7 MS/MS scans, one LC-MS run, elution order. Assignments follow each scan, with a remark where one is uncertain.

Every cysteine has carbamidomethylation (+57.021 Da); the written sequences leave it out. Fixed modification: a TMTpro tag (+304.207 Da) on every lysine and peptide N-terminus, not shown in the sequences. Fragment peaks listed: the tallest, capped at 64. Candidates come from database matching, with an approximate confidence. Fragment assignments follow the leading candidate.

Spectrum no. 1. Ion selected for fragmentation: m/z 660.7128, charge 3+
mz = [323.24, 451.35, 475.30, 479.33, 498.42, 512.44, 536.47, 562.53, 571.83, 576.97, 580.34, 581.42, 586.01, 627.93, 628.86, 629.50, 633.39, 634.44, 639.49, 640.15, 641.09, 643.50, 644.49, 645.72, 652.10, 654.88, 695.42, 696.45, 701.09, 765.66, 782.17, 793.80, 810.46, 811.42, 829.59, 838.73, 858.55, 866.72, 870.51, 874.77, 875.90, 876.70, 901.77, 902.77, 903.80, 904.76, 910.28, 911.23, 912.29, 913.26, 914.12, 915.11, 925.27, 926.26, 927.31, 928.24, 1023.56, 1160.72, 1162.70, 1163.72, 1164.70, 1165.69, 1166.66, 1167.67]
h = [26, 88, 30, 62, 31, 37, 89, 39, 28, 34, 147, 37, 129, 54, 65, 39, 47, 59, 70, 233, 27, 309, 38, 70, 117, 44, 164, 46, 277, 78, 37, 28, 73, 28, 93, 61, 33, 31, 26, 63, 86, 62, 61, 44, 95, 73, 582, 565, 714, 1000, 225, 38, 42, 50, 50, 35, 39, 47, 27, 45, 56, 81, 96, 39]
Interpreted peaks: 451.35 [y1]; 580.34 [y2]; 695.42 [y3]; 810.46 [y4]; 1023.56 [y6]; 512.44 [y6(2+)]; 536.47 [b4(2+)]; 586.01 [b5(2+)]; 643.50 [b6(2+)]; 701.09 [b7(2+)]; 765.66 [b8(2+)]; 581.42 [y2 M+1]; 696.45 [y3 M+1]; 811.42 [y4 M+1]
Peptide: KGYNVN[Deamidated]DEK (98%)
Backbone bonds with an ion: 6 of 8; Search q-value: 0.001; Source protein: Brain acid soluble protein 1 (BASP1, P80723); Taxon: Homo sapiens; Observed mass: 1979.117 Da; Order not fixed by the main ion series: K1-Y3

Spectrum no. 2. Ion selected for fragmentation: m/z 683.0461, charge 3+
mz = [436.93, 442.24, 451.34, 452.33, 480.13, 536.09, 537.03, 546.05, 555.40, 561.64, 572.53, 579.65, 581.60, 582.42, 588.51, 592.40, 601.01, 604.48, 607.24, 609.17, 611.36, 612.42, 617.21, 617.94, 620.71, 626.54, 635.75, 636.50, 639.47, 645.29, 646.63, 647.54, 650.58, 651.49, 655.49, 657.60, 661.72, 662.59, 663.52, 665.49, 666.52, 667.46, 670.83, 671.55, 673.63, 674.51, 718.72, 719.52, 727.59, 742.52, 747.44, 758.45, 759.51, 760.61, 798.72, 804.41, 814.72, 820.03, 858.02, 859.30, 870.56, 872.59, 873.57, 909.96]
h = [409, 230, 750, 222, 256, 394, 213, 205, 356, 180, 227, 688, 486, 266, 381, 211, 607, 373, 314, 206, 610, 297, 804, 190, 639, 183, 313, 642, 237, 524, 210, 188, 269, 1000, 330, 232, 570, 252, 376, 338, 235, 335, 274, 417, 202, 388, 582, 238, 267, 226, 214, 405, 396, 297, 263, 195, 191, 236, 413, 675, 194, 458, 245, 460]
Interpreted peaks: 451.34 [y1]; 611.36 [y2]; 758.45 [y3]; 872.59 [b6]; 436.93 [b6(2+)]; 645.29 [b10(2+)]; 718.72 [b11(2+)]; 798.72 [b12(2+)]; 452.33 [y1 M+1]; 612.42 [y2 M+1]; 873.57 [b6 M+1]
Peptide: AANVLVSESLM[Oxidation]CK at M+1 (55%); else other (45%)
Observed mass: 2046.116 Da (M+1 peak)

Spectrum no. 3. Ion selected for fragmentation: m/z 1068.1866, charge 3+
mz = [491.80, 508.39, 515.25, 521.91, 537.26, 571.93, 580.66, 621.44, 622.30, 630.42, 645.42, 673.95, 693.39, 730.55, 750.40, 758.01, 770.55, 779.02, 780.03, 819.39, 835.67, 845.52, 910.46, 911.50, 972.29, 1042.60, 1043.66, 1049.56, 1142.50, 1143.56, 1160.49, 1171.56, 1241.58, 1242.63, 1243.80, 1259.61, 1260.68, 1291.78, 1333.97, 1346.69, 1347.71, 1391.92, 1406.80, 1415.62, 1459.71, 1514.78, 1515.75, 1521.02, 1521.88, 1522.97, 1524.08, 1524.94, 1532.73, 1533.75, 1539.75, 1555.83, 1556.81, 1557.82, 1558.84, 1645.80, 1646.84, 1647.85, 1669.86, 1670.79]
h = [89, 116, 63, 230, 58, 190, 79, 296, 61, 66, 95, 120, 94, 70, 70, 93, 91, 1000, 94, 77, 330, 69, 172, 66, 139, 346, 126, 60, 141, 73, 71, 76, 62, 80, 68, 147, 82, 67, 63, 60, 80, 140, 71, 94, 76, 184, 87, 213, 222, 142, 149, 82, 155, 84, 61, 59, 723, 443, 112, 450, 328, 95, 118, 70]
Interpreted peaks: 508.39 [y2]; 645.42 [y3]; 1042.60 [y6]; 521.91 [y6(2+)]; 1171.56 [y7]; 1242.63 [y8]; 1459.71 [y10]; 730.55 [y10(2+)]; 1556.81 [y11]; 779.02 [y11(2+)]; 1669.86 [y12]; 835.67 [y12(2+)]; 972.29 [y15(2+)]; 1391.92 [y22(2+)]; 693.39 [b3]; 750.40 [b4]; 910.46 [b5]; 537.26 [b6(2+)]; 1160.49 [b7]; 1259.61 [b8]; 1346.69 [b9]; 673.95 [b9(2+)]; 1532.73 [b11]; 1645.80 [b12]; 1347.71 [b21(2+)]; 1539.75 [y11-NH3]; 515.25 [b2-H2O]; 1142.50 [b7-H2O]; 1241.58 [b8-H2O]; 1415.62 [b10-H2O]; 1514.78 [b11-H2O]; 758.01 [b11-H2O(2+)]; 911.50 [b5 M+1]; 1043.66 [y6 M+1]; 1143.56 [b7-H2O M+1]; 1243.80 [y8 M+1]; 1260.68 [b8 M+1]; 1515.75 [b11-H2O M+1]; 1533.75 [b11 M+1]; 1557.82 [y11 M+1]; 1646.84 [b12 M+1]; 1670.79 [y12 M+1]
Peptide: DLCGCYSVSSVLPGCAEPWNHGK at M+1 (99%)
Backbone bonds with an ion: 16 of 22; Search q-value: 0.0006; Source protein: Immunoglobulin heavy constant alpha 1 (IGHA1, P01876); Taxon: Homo sapiens; Observed mass: 3201.538 Da (M+1 peak); Order not fixed by the main ion series: L2-C3, S10-V11, G14-C15, P18-N20, G22-K23

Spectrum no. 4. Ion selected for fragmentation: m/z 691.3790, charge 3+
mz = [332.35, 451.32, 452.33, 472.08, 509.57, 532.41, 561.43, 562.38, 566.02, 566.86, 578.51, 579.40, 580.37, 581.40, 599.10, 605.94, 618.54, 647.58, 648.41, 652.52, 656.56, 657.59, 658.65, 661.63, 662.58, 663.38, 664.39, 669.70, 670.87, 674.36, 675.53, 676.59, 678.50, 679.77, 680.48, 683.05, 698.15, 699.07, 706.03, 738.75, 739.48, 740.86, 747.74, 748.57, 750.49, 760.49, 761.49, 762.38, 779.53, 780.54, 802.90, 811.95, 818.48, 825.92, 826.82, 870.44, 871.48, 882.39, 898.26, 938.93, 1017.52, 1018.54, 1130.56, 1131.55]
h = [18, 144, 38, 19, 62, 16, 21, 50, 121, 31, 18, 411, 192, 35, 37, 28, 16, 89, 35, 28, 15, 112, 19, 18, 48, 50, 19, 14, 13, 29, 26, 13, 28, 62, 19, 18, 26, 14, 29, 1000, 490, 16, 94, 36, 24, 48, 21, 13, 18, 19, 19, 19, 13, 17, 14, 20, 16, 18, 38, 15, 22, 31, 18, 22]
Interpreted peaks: 451.32 [y1]; 579.40 [y2]; 678.50 [y3]; 870.44 [b5]; 1017.52 [b6]; 566.02 [b7(2+)]; 647.58 [b8(2+)]; 562.38 [y2-NH3]; 657.59 [y8-H2O(2+)]; 747.74 [b10(2+) or y9(2+)]; 452.33 [y1 M+1]; 580.37 [y2 M+1]
Peptide: N[Deamidated]GTYEFLYTVQK (95%)
Backbone bonds with an ion: 7 of 11; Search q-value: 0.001; Source protein: Tripartite motif-containing protein 2 (TRIM2, Q9C040); Taxon: Homo sapiens; Observed mass: 2071.115 Da; Order not fixed by the main ion series: N1-E5

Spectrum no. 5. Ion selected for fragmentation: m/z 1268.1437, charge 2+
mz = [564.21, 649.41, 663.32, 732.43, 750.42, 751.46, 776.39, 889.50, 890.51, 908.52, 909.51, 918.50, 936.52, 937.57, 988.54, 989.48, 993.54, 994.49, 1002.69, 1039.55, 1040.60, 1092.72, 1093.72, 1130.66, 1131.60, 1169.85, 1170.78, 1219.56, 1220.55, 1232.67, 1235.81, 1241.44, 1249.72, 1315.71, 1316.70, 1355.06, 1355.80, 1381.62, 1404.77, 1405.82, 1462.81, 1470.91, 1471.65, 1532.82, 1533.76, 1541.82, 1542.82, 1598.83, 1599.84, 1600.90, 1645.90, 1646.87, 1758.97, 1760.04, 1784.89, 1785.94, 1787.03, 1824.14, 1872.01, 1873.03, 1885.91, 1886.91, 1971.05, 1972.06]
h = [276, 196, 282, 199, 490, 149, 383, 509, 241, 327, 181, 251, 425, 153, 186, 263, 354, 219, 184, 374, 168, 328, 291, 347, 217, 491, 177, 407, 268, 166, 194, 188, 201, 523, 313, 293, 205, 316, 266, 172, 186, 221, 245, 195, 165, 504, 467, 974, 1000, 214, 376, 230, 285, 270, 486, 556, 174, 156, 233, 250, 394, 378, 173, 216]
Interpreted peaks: 564.21 [y4]; 663.32 [y5]; 776.39 [y6]; 889.50 [y7]; 1002.69 [y8]; 1130.66 [y10]; 1315.71 [y12]; 1541.82 [y14]; 1598.83 [y15]; 1784.89 [y16]; 1885.91 [y17]; 649.41 [b3]; 750.42 [b4]; 936.52 [b5]; 993.54 [b6]; 1219.56 [b8]; 1404.77 [b10]; 1532.82 [b12]; 1645.90 [b13]; 1758.97 [b14]; 1872.01 [b15]; 1971.05 [b16]; 732.43 [b4-H2O]; 918.50 [b5-H2O]; 908.52 [a5]; 751.46 [b4 M+1]; 890.51 [y7 M+1]; 937.57 [b5 M+1]; 994.49 [b6 M+1]; 1131.60 [y10 M+1]; 1220.55 [b8 M+1]; 1316.70 [y12 M+1]; 1405.82 [b10 M+1]; 1533.76 [b12 M+1]; 1542.82 [y14 M+1]; 1599.84 [y15 M+1]; 1646.87 [b13 M+1]; 1760.04 [b14 M+1]; 1785.94 [y16 M+1]; 1873.03 [b15 M+1]; 1886.91 [y17 M+1]; 1972.06 [b16 M+1]
Peptide: ASWTWGPEGQGAILLVNCDR at M+1 (99%)
Backbone bonds with an ion: 11 of 19; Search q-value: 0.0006; Source protein: Protein-arginine deiminase type-2 (PADI2, Q9Y2J8); Taxon: Homo sapiens; Observed mass: 2534.273 Da (M+1 peak); Order not fixed by the main ion series: A1-W3, P7-E8, G9-Q10, G11-A12, N17-R20

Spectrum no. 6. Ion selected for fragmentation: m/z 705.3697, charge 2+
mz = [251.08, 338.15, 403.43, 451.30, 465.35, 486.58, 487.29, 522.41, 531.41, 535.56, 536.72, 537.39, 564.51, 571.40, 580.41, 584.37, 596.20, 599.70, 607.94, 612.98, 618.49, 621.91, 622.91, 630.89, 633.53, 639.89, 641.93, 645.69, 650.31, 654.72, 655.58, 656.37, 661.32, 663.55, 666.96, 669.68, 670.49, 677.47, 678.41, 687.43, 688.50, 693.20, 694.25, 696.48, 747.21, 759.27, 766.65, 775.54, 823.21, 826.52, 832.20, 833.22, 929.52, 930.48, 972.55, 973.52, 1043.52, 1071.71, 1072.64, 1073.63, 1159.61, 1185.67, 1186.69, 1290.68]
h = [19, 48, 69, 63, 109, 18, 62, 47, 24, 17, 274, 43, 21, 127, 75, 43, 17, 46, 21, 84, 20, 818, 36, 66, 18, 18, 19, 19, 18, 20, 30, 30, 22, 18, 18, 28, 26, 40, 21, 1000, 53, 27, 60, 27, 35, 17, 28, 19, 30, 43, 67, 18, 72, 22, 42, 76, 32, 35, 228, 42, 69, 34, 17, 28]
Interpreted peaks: 251.08 [y2]; 338.15 [y3]; 584.37 [y5]; 826.52 [b5]; 973.52 [b6]; 1072.64 [b7]; 1159.61 [b8]; 696.48 [prec-H2O(2+)]; 1073.63 [b7 M+1]
Peptide: AISSYFVSTM (80%); else other (20%)
Observed mass: 1408.725 Da

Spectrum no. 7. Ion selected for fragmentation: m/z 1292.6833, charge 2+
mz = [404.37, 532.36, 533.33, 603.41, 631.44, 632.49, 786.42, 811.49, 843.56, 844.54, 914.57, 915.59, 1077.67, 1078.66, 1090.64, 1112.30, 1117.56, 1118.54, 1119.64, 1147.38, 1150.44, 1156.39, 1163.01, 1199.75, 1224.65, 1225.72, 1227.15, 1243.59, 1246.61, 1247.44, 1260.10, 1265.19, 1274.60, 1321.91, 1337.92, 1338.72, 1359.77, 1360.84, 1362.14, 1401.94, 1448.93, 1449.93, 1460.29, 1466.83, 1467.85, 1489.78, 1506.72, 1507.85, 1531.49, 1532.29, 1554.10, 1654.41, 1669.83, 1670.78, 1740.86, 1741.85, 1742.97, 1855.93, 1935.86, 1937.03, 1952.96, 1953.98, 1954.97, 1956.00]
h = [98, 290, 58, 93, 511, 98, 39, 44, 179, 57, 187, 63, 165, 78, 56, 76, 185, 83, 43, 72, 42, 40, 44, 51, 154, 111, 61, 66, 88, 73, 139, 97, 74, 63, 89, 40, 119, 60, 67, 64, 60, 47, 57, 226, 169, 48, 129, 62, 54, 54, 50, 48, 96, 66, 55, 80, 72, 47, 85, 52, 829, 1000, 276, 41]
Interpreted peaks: 786.42 [y7]; 843.56 [y8]; 914.57 [y9]; 1077.67 [y10]; 1224.65 [y11]; 1337.92 [y12]; 1466.83 [y13]; 1741.85 [y15]; 1855.93 [y16]; 1952.96 [y17]; 1090.64 [y19(2+)]; 404.37 [b1]; 532.36 [b2]; 631.44 [b3]; 1117.56 [b7]; 1246.61 [b8]; 1359.77 [b9]; 1506.72 [b10]; 1669.83 [b11]; 1740.86 [b12]; 1956.00 [b15]; 1448.93 [y13-H2O]; 1935.86 [y17-NH3]; 1489.78 [b10-NH3]; 603.41 [a3]; 533.33 [b2 M+1]; 632.49 [b3 M+1]; 844.54 [y8 M+1]; 915.59 [y9 M+1]; 1078.66 [y10 M+1]; 1118.54 [b7 M+1]; 1225.72 [y11 M+1]; 1247.44 [b8 M+1]; 1338.72 [y12 M+1]; 1360.84 [b9 M+1]; 1449.93 [y13-H2O M+1]; 1467.85 [y13 M+1]; 1507.85 [b10 M+1]; 1670.78 [b11 M+1]; 1742.97 [y15 M+1]; 1937.03 [y17-NH3 M+1]; 1953.98 [y17 M+1]
Peptide: VQVPNCDEIFYAGTGNLLLR at M+1 (99%)
Backbone bonds with an ion: 13 of 19; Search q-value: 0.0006; Source protein: Coatomer subunit alpha (COPA, P53621); Taxon: Homo sapiens; Observed mass: 2583.352 Da (M+1 peak); Order not fixed by the main ion series: C6-D7, T14-G15, N16-R20

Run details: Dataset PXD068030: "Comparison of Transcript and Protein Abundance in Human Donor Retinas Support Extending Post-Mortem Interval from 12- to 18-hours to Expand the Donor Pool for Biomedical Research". Organism of origin: Homo sapiens. Sample conditions: material: retina (macular punch inferior to fovea); mixed in multiplex: post-mortem interval 12 h and 18 h, 7 donors; fraction: high pH fraction 29% acetonitrile. The proteins were cleaved with trypsin. Spectra were recorded on Orbitrap Eclipse using CID fragmentation. Low-resolution MS/MS; allow 0.5 m/z on fragment masses.